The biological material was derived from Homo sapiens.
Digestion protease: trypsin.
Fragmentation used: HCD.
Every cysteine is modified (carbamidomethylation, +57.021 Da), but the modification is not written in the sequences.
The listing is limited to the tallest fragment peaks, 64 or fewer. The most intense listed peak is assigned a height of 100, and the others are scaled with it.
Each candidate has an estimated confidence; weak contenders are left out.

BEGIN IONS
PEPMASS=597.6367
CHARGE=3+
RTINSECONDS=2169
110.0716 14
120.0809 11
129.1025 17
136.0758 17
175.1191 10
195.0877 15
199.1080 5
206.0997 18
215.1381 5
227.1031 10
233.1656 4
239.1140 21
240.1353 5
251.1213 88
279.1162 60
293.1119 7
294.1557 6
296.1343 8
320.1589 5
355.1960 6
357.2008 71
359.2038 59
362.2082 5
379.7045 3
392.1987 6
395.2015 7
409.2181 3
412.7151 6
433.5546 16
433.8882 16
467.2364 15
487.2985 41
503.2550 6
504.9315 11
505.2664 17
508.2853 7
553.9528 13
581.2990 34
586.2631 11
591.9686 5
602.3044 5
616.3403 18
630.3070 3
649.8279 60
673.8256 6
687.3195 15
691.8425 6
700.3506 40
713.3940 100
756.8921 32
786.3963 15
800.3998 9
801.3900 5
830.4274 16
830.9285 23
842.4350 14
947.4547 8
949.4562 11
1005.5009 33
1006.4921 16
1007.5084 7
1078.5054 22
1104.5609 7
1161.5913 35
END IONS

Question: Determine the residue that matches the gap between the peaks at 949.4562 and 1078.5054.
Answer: That is a gap of 129.0492, so it matches glutamate (E) (residue mass 129.0426).

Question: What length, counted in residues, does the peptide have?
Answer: A total of 15 residues.

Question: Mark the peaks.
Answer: {"110.0716": "imm(H)", "120.0809": "imm(F)", "136.0758": "imm(Y)", "175.1191": "y1", "195.0877": "HG internal", "199.1080": "EP-CO internal", "215.1381": "IT internal", "227.1031": "EP internal", "239.1140": "TH internal", "251.1213": "a2", "279.1162": "b2", "293.1119": "YE internal", "294.1557": "HGV internal", "296.1343": "THG internal", "320.1589": "GVY internal", "355.1960": "PEK internal", "357.2008": "y6^2+", "359.2038": "y3", "362.2082": "FIT internal", "392.1987": "b3", "395.2015": "THGV internal", "409.2181": "ITHG internal", "412.7151": "y7-H2O^2+", "467.2364": "y12^3+", "487.2985": "y4", "503.2550": "y8^2+", "504.9315": "y13^3+", "505.2664": "y13^3+ isotope", "553.9528": "y14^3+", "581.2990": "y10^2+", "616.3403": "y5", "630.3070": "b5", "649.8279": "y11^2+", "691.8425": "y12-NH3^2+", "700.3506": "y12^2+", "713.3940": "y6", "756.8921": "y13^2+", "786.3963": "b7", "830.4274": "y14^2+", "830.9285": "y14^2+ isotope", "842.4350": "y7", "949.4562": "b8", "1005.5009": "y8", "1078.5054": "b9", "1104.5609": "y9", "1161.5913": "y10"}

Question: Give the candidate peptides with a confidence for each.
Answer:
* MFITHGVYEPEKPSR: 99%